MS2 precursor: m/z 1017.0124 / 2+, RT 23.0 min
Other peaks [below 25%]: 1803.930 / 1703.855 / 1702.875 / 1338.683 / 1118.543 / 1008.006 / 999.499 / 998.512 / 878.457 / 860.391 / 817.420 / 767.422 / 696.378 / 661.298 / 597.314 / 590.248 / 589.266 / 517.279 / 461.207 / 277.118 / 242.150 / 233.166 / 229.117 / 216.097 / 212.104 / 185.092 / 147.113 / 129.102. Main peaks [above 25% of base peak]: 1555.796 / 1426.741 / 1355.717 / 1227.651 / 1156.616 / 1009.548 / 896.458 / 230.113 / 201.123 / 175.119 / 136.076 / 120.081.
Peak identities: immonium F = 120.081, y1 = 175.119, b2-H2O = 212.104, b2 = 230.113, internal FE = 277.118, b4-NH3 = 461.207, b5-H2O = 589.266, b5-NH3 = 590.248, y4 = 597.314, y5 = 696.378, y6 = 767.422, b8-NH3 = 860.391, y7-H2O = 878.457, y7 = 896.458, p-H2O(2+) = 1008.006, y8 = 1009.548, y9 = 1156.616, y10 = 1227.651, y11-NH3 = 1338.683, y11 = 1355.717, y12 = 1426.741, y13 = 1555.796, y14 = 1702.875, y15 = 1803.930
Top candidate: QTTFEAQAFLEAVQFFR
Conf.: very high, 99%
Mods: none
Formula: C95H137N23O27
Share of listed intensity explained: 73%
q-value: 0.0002

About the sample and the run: Peptides were generated by digestion with trypsin. Fragmentation: HCD.